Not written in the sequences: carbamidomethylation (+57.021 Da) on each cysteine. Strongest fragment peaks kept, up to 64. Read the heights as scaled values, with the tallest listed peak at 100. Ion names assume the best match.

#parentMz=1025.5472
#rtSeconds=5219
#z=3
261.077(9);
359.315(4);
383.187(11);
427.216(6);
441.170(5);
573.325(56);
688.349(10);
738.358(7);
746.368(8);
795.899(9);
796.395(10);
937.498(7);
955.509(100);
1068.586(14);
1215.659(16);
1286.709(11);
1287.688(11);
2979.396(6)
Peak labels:
m/z 573.325: y5
m/z 688.349: y6 +D
m/z 955.509: y9 +PGI
m/z 1068.586: y10 +I
m/z 1215.659: y11 +F
m/z 1286.709: y12 +A
m/z 746.368: b15++
m/z 795.899: b16++ +V
m/z 937.498: y9-H2O
m/z 427.216: int PDTL
m/z 796.395: b16++ M+1
Candidates, best first: {"GHFPPVNIGVSDEAAVVVAFIPGIDPDTLK": "90%"}
Mods: none; Chemical formula: C142H220N34O42; Calculated monoisotopic mass: 3073.6124 Da; Precursor error: +2.4 ppm; Explained intensity: 82%; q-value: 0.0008; Measured neutral mass: 3073.620 Da; Residues the ladder does not order: G1-A15, P22-I24, P26-K30

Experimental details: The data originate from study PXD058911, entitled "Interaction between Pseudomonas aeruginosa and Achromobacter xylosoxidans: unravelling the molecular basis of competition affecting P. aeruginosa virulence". The study's record names Pseudomonas aeruginosa and Achromobacter xylosoxidans. Proteins were run briefly into SDS-PAGE, excised as a single band, trypsin-digested, and the peptides analysed label-free by LC-MS/MS on a Q Exactive HF. The protease used was trypsin. Spectra were acquired on Q Exactive HF.